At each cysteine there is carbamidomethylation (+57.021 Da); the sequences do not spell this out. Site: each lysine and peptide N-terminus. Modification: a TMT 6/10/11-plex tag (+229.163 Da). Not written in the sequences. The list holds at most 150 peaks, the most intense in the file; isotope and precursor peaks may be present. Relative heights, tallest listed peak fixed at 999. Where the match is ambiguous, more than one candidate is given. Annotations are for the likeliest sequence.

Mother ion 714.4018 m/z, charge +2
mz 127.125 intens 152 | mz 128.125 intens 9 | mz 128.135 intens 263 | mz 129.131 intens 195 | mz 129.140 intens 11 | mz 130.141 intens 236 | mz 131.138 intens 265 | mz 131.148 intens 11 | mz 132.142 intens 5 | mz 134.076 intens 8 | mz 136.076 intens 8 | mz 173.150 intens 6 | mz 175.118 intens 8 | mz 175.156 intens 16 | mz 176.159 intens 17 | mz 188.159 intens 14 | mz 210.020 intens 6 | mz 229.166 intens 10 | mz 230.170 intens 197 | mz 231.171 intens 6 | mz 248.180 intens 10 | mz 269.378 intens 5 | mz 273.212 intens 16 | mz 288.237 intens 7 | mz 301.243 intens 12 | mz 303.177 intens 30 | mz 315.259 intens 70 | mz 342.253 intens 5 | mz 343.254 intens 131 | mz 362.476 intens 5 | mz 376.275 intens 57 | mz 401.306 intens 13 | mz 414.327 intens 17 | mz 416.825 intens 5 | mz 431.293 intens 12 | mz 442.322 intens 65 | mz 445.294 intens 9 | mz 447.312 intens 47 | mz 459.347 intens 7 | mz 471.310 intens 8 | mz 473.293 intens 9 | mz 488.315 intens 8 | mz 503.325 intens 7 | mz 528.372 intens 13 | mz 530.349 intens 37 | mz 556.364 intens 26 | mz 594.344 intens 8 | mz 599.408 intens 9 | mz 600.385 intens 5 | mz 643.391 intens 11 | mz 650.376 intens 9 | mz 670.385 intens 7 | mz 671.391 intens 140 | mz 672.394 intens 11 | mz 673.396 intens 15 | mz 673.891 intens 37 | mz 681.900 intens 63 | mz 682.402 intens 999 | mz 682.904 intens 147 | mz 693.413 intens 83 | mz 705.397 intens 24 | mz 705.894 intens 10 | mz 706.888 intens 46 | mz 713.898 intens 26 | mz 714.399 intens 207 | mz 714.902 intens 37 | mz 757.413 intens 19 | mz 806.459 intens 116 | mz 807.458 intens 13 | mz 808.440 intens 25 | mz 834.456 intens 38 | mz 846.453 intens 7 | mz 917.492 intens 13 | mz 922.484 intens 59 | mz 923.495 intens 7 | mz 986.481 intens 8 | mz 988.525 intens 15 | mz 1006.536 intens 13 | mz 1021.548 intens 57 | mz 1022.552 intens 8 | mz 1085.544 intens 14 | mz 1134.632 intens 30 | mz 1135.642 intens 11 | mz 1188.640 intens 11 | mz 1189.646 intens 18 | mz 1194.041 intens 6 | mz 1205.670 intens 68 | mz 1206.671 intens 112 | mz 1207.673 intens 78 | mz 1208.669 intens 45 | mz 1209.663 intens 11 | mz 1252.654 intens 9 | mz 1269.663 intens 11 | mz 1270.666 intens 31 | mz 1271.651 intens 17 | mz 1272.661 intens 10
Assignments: 127.125 is reporter; 128.125 is reporter; 128.135 is reporter; 129.131 is reporter; 129.140 is reporter; 130.141 is reporter; 131.138 is reporter; 131.148 is reporter; 132.142 is reporter M+1; 136.076 is imm Y; 230.170 is intact tag; 231.171 is intact tag M+1; 315.259 is a1; 343.254 is b1; 376.275 is y1; 414.327 is a2; 442.322 is b2; 447.312 is y2; 528.372 is a3; 530.349 is y3-CH4SO; 556.364 is b3; 594.344 is y3; 671.391 is b4; 672.394 is b4 M+1; 682.402 is parent-CH4SO 2+; 682.904 is parent-CH4SO 2+ M+1; 693.413 is y4-CH4SO; 705.397 is parent-H2O 2+; 705.894 is parent-H2O 2+ M+1; 714.399 is parent 2+; 714.902 is parent 2+ M+1; 757.413 is y4; 806.459 is a5; 807.458 is a5 M+1; 808.440 is y5-CH4SO; 834.456 is b5; 917.492 is b6-CH4SO; 922.484 is y6-CH4SO; 923.495 is y6-CH4SO M+1; 986.481 is y6; 988.525 is b7-CH4SO; 1021.548 is y7-CH4SO; 1022.552 is y7-CH4SO M+1; 1085.544 is y7
Best match: LVNDYM(ox)AK 0.99
Modifications: oxidation on M6
Calculated monoisotopic mass: 1426.7896 Da
Precursor mass error: -0.4 ppm
Order taken from the database: none

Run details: Source organism: Gallus gallus. Conditions of this sample: strain: specific-pathogen-free chicken; material: bursa of Fabricius; fraction: 5. The enzyme used for digestion was trypsin. Recorded with HCD fragmentation (instrument: Q Exactive Plus).